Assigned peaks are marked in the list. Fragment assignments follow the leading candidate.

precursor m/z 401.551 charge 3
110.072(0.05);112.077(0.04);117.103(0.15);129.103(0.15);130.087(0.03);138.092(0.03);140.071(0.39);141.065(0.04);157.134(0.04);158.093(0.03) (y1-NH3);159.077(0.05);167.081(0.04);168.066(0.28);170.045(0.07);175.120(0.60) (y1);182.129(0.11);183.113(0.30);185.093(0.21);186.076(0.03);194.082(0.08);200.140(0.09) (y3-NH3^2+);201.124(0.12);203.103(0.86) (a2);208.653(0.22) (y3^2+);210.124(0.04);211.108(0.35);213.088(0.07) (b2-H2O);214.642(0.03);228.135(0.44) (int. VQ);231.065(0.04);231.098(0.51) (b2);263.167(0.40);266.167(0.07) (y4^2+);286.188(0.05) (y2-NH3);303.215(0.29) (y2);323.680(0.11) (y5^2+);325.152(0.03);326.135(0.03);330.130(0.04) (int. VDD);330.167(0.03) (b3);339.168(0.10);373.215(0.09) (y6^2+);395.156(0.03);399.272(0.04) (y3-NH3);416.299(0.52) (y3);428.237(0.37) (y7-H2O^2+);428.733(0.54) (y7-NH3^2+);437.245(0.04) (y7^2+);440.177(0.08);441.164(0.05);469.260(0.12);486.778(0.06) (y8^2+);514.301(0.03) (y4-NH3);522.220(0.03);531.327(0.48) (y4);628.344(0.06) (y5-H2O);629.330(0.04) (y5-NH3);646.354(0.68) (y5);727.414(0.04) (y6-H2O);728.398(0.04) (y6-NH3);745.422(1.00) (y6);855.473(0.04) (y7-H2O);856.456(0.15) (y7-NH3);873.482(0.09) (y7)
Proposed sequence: TEVQVDDIKR - confident, 99%
Calculated monoisotopic mass: 1201.6303 Da
Bond coverage: 8 of 9
Protein: RuvB-like 2 (RUVBL2, Q9Y230)
Organism: Homo sapiens
Precursor neutral mass: 1201.631 Da
Order taken from the database: T1-E2

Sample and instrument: Sample: Homo sapiens. The fragmentation method was HCD.